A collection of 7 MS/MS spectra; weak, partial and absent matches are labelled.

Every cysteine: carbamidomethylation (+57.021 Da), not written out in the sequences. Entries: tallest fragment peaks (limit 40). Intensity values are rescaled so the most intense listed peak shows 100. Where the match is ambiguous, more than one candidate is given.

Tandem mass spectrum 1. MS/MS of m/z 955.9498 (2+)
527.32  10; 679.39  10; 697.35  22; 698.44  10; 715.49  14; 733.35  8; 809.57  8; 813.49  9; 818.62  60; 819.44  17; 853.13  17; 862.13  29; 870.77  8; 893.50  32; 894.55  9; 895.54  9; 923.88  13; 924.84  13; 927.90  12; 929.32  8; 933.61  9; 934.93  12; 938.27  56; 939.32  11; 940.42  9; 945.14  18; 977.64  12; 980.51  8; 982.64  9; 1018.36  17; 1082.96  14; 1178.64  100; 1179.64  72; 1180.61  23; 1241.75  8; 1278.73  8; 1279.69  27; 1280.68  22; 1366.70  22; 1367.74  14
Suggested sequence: TSSPTASTPTSPTSSTSSAR (highly likely)
Peaks accounted for: 1178.64: y12, 1179.64: y12 isotope, 818.62: y17++, 893.50: y9, 862.13: y18++, 1279.69: y13, 1366.70: y14, 1280.68: y13 isotope, 853.13: y18-H2O++, 1367.74: y14 isotope, 715.49: b8-H2O, 527.32: b6-H2O, 894.55: y9 isotope, 733.35: b8, 980.51: y10, 809.57: y17-H2O++

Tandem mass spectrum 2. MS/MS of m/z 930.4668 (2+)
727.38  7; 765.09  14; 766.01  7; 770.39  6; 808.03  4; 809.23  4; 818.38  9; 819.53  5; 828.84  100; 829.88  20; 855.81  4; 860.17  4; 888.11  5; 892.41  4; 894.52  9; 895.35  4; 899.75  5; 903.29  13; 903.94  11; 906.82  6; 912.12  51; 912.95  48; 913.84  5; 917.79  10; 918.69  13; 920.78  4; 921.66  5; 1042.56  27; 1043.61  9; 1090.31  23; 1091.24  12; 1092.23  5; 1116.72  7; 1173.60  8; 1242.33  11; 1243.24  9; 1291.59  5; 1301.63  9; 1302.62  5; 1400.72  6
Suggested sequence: CSLVVQMPGWTGLANAR (highly likely)
Peaks accounted for: 1042.56: y10, 1301.63: y12, 1043.61: y10 isotope, 818.38: b7, 1173.60: y11, 1400.72: y13, 1302.62: y12 isotope, 819.53: b7 isotope, 921.66: precursor-H2O++

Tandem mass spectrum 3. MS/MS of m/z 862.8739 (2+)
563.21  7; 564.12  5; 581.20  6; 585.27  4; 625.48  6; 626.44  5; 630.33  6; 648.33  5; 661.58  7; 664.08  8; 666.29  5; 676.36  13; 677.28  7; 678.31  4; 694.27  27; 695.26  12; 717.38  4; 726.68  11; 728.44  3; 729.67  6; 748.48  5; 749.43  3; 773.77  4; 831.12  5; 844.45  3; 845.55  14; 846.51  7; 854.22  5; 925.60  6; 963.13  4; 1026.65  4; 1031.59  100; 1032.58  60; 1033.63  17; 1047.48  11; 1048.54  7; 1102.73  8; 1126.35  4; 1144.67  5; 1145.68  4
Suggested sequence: CSAM(+15.99)DIPADTNMNLR (highly likely)
Peaks accounted for: 1031.59: y9, 1032.58: y9 isotope, 694.27: b6, 845.55: y7-H2O, 676.36: b6-H2O, 695.26: b6 isotope, 563.21: b5-H2O, 581.20: b5, 748.48: y6, 1144.67: y10, 666.29: a6, 1145.68: y10 isotope, 844.45: b8-H2O, 749.43: y6 isotope

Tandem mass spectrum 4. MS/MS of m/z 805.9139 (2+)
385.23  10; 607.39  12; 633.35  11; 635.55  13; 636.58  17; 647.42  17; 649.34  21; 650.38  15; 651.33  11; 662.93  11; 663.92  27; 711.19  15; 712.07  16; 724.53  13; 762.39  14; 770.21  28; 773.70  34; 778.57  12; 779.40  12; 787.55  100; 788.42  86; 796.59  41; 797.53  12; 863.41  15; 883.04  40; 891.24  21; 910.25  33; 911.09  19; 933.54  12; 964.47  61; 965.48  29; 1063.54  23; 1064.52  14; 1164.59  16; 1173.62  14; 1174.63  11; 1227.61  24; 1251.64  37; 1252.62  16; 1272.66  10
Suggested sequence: YPVSTVTTICNISR (almost certain)
Peaks accounted for: 964.47: y8, 796.59: precursor-H2O++, 1251.64: y11, 965.48: y8 isotope, 1063.54: y9, 649.34: y5, 647.42: b6, 1252.62: y11 isotope, 1164.59: y10, 863.41: y7, 1064.52: y9 isotope, 762.39: y6, 724.53: y13++

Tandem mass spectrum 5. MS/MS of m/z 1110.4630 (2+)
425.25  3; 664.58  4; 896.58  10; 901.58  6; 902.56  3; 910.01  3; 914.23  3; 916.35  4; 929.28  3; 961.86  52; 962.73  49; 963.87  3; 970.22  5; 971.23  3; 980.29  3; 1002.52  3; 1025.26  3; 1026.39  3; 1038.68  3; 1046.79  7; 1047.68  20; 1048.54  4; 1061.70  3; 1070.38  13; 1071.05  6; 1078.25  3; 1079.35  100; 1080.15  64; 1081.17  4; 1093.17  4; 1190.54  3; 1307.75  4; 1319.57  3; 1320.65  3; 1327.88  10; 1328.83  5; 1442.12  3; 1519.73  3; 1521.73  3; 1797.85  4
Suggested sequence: TAETGLEAEKM(+15.99)EGGMEDMM(+15.99)K (about even); alternatively TAETGLEAEKM(+15.99)EGGMEDM(+15.99)MK (less likely); alternatively TAETGLEAEKM(+15.99)EGGM(+15.99)EDMMK (less likely)
Same sequence; the site is what is uncertain.
Peaks accounted for under the best match: 896.58: y8-H2O, 425.25: y3, 1025.26: y9-H2O, 1002.52: a10, 914.23: y8, 1190.54: y10

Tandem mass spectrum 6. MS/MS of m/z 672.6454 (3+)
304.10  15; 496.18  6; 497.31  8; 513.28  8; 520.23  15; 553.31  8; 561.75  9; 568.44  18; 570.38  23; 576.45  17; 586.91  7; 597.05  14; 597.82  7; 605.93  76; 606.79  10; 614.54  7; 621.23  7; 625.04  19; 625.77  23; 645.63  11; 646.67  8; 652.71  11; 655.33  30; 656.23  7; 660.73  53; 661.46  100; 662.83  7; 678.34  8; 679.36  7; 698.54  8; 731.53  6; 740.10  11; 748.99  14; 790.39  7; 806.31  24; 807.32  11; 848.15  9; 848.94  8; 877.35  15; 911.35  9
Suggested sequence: HM(+15.99)LVQTGQNNAQGTTDER (almost certain)
Peaks accounted for: 605.93: b11++, 660.73: b12-H2O++, 806.31: y7, 570.38: b10++, 877.35: y8, 304.10: y2, 520.23: y4, 748.99: b14++, 645.63: y12++, 807.32: y7 isotope, 561.75: b10-NH3++ or b10-H2O++, 911.35: b8, 678.34: y6, 497.31: b4, 698.54: b13++, 513.28: b9++, 553.31: y10++, 790.39: b15-H2O++, 621.23: y5, 496.18: y9++

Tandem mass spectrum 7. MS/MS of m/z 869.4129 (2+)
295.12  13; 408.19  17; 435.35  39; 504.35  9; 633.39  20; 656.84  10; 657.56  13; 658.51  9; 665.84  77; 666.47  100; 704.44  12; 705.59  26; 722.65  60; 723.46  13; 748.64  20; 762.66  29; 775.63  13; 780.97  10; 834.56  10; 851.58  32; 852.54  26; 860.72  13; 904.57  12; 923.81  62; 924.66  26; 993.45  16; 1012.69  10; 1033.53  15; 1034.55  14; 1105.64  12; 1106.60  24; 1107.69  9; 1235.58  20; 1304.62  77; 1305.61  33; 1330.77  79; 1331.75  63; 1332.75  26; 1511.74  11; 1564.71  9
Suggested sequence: MYLPEAEEAAAAMAAAK (highly likely)
Peaks accounted for: 1330.77: y14, 665.84: y14++, 1331.75: y14 isotope, 722.65: y15++, 705.59: b6, 633.39: y7, 408.19: b3, 1033.53: y11, 860.72: precursor-H2O++, 295.12: b2, 775.63: y9, 904.57: y10, 704.44: y8, 1105.64: b10, 834.56: b7, 656.84: y14-H2O++

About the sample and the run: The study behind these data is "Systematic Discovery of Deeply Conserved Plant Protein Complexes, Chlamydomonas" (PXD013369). Sample origin: Chlamydomonas reinhardtii. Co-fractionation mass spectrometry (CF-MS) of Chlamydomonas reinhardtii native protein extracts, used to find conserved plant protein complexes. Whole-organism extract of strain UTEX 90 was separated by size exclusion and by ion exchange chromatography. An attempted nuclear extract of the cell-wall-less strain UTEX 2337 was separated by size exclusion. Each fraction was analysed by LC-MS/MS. The peptides come from proteins digested with trypsin. Expect fragment mass errors of up to 0.5 m/z.